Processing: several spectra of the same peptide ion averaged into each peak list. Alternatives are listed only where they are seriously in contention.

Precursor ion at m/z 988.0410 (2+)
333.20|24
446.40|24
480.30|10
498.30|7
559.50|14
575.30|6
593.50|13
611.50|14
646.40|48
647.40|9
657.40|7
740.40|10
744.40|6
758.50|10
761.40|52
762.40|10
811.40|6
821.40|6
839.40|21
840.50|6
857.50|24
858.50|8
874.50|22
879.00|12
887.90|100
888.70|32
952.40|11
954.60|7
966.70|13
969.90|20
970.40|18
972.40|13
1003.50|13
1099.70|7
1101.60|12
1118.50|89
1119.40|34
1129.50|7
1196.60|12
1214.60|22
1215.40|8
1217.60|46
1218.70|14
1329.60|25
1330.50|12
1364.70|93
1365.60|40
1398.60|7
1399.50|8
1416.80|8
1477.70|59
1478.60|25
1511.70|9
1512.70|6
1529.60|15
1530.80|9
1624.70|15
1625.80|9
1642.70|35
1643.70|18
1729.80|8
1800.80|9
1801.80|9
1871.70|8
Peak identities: 333.20 y3, 446.40 y4, 559.50 y5, 646.40 y6, 761.40 y7, 874.50 y8, 1003.50 y9, 1118.50 y10, 1217.60 y11, 1364.70 y12, 1477.70 y13, 887.90 y16²⁺, 498.30 b5, 611.50 b6, 758.50 b7, 857.50 b8, 972.40 b9, 1101.60 b10, 1214.60 b11, 1329.60 b12, 1416.80 b13, 1529.60 b14, 1642.70 b15, 1729.80 b16, 1800.80 b17, 744.40 y7-NH3, 879.00 y16-H2O²⁺, 480.30 b5-H2O, 593.50 b6-H2O, 740.40 b7-H2O, 954.60 b9-H2O, 1196.60 b11-H2O, 1398.60 b13-H2O, 1511.70 b14-H2O, 839.40 b8-H2O or y15²⁺, 647.40 y6 isotope, 762.40 y7 isotope, 858.50 b8 isotope, 1119.40 y10 isotope, 1215.40 b11 isotope, 1218.70 y11 isotope, 1330.50 b12 isotope, 1365.60 y12 isotope, 1478.60 y13 isotope, 1512.70 b14-H2O isotope, 1643.70 b15 isotope, 1801.80 b17 isotope
Sequence: LSPSIIFVDEIDSLLSAR
Reliability: 99%
Runners-up: nothing close
PTMs: none
Calculated mass: 1974.0674 Da
Bond coverage: 14 of 17
Protein match: Uncharacterized AAA domain-containing protein C328.04 (SPAC328.04, Q9P3U2)
Position in protein: 550-567
Protein's organism: Schizosaccharomyces pombe

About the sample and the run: Material from Schizosaccharomyces pombe was analysed. The peptide ions were fragmented by CID. Expect fragment mass errors of up to 0.5 m/z.